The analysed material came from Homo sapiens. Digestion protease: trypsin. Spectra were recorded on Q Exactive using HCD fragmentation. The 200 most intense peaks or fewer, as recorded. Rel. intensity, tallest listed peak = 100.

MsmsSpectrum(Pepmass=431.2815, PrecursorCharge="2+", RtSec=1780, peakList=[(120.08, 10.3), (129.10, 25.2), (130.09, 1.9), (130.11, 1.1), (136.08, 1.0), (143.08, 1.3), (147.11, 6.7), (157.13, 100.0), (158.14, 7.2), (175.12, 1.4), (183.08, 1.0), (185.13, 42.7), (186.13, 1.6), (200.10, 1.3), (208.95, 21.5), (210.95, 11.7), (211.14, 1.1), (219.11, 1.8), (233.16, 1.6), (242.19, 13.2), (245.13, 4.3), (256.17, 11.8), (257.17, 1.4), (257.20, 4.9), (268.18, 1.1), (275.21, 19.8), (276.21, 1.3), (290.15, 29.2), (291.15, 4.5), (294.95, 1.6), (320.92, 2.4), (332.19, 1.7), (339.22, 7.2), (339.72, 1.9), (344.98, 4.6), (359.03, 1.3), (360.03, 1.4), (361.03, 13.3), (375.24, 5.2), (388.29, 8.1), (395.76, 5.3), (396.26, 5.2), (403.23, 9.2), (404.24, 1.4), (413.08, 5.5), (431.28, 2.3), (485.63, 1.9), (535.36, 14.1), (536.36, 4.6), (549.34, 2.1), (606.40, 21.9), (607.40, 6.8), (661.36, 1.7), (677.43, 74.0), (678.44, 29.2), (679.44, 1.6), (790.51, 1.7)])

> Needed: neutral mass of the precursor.
It comes to 860.548 Da, via (m/z − 1.00728) × 2.

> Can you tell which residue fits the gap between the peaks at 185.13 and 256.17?
They sit 71.04 apart, and that matches alanine (A) (residue mass 71.04).

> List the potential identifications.
ALAAFLKK
Confidence: 0.99

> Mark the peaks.
ion	m/z
imm(F)	120.08
y1-H2O	129.10
y1-NH3	130.09
y1-H2O M+1	130.11
int AA	143.08
y1	147.11
a2	157.13
a2 M+1	158.14
b2	185.13
b2 M+1	186.13
int AF	219.11
int LK	242.19
b3	256.17
b3 M+1	257.17
y2-H2O	257.20
y4++	268.18
y2	275.21
y2 M+1	276.21
int AAF	290.15
int AAF M+1	291.15
int AFL	332.19
y6++	339.22
y6++ M+1	339.72
y3	388.29
y7++	395.76
y7++ M+1	396.26
int LAAF	403.23
int LAAF M+1	404.24
parent++	431.28
y4	535.36
y4 M+1	536.36
y5	606.40
y5 M+1	607.40
y6	677.43
y6 M+1	678.44
y6 M+2	679.44

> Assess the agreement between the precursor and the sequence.
Theory gives m/z 431.2815; the error is then +0.1 ppm.

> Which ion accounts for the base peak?
The identity of the m/z 157.13 peak is a2: the first 2 residues (AL), charge 1+, minus CO.